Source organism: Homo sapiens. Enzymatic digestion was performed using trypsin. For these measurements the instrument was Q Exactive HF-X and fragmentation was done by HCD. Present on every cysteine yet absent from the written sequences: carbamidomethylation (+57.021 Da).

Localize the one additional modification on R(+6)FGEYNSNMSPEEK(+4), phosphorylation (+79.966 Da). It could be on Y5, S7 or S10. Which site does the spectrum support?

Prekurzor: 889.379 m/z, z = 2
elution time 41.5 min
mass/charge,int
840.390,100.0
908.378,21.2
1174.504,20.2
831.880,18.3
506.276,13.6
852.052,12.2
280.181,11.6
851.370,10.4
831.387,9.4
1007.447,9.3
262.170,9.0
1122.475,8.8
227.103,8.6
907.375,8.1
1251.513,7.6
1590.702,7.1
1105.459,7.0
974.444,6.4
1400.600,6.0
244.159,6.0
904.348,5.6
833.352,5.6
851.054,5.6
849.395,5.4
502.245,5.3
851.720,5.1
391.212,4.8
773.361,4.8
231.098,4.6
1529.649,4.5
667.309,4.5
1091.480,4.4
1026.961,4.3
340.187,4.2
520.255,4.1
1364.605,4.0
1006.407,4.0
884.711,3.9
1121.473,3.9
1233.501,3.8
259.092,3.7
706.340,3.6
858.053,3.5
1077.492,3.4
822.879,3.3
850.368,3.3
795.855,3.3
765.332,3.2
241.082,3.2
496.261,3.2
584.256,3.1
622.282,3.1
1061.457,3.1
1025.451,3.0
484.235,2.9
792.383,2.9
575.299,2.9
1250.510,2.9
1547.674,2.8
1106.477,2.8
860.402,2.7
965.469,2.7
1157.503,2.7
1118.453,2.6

The modification is placed on S10, which gives R(+6)FGEYNSNMS(ph)PEEK(+4). The fragment evidence, b_7 at 860.402 and b_8 at 974.444, agrees with S10 but not with S7. The observation of b_6 at 773.361, b_7 at 860.402 and b_8 at 974.444 is consistent with S10 and inconsistent with Y5.

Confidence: almost certain
Labelled peaks:
  840.390 parent-H3PO4^2
  1174.504 b_10-H3PO4
  506.276 y_4
  280.181 y_2
  262.170 y_2-H2O
  227.103 internal PE
  974.444 b_8
  1400.600 b_12-H3PO4
  391.212 y_3-H2O
  773.361 b_6
  231.098 internal EE-CO
  1529.649 b_13-H3PO4
  259.092 internal EE
  706.340 y_6-H3PO4
  765.332 b_13-H3PO4^2
  241.082 internal EE-H2O
  496.261 b_4
  575.299 y_5-H3PO4
  860.402 b_7